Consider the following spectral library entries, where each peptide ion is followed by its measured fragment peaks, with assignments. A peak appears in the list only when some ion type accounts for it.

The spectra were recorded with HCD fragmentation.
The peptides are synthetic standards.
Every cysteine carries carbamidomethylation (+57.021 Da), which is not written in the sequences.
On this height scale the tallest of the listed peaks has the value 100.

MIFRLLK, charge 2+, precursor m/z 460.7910
120.081 (int. 4) F immonium
129.102 (int. 11) y1-H2O
130.087 (int. 20) y1-NH3
147.113 (int. 17) y1
217.137 (int. 100) a2
245.132 (int. 8) b2
260.197 (int. 5) y2
274.654 (int. 5) b4++
304.177 (int. 9) internal FR
373.281 (int. 4) y3
395.270 (int. 4) y6++
417.261 (int. 11) internal IFR
512.357 (int. 3) y4-NH3
529.383 (int. 8) y4
530.342 (int. 9) internal IFRL
659.426 (int. 18) y5-NH3
676.451 (int. 88) y5
746.475 (int. 12) a6
772.512 (int. 7) y6-NH3
774.471 (int. 5) b6
789.535 (int. 39) y6
Reliability: 0.99

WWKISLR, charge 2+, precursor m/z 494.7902
159.092 (int. 64) W immonium
173.129 (int. 8) internal IS-CO
175.119 (int. 38) y1
201.124 (int. 19) internal IS
271.175 (int. 7) y2-NH3
288.202 (int. 6) y2
345.171 (int. 23) a2
375.236 (int. 28) y3
488.320 (int. 66) y4
599.386 (int. 6) y5-NH3
616.414 (int. 100) y5
802.496 (int. 42) y6
Reliability: 0.99